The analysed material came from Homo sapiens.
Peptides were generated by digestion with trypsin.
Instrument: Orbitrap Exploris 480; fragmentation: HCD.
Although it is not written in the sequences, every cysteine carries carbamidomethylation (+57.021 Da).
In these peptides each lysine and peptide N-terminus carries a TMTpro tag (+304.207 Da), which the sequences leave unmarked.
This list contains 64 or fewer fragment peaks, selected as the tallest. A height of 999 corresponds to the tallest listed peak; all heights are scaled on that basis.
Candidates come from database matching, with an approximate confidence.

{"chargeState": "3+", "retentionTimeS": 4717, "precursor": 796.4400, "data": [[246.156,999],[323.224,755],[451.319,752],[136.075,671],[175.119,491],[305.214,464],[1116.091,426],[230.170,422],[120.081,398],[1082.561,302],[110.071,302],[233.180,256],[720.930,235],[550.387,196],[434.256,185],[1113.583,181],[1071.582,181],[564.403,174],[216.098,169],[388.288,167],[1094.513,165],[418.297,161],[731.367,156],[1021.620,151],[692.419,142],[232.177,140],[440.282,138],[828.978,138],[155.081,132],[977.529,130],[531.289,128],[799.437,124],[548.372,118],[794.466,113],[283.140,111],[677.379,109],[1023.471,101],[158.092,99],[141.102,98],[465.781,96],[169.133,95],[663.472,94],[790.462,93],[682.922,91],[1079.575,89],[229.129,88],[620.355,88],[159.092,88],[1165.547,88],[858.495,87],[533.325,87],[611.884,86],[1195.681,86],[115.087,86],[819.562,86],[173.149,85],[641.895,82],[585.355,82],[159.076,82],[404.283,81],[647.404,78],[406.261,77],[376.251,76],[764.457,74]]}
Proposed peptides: {"EVSGIKAAYEAELGDAR": 0.99}
Precursor mass error: -0.3 ppm
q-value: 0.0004
Protein: Prelamin-A/C (LMNA, P02545)
Location: 73-89
Organism: Homo sapiens
Order not fixed by the main ion series: A11-E12, L13-D15
Peak assignments:
m/z 246.156: y2
m/z 136.075: Y immonium
m/z 175.119: y1
m/z 305.214: intact tag
m/z 434.256: b1
m/z 1071.582: b15^2
m/z 1094.513: y10
m/z 731.367: y7
m/z 828.978: b10^2
m/z 977.529: y16^2
m/z 531.289: y5
m/z 677.379: b4
m/z 1023.471: y9
m/z 158.092: y1-17
m/z 790.462: b5
m/z 682.922: b8^2
m/z 229.129: y2-17
m/z 620.355: b3
m/z 1165.547: y11
m/z 533.325: b2
m/z 611.884: b6^2
m/z 647.404: b7^2
m/z 406.261: a1
m/z 764.457: b9^2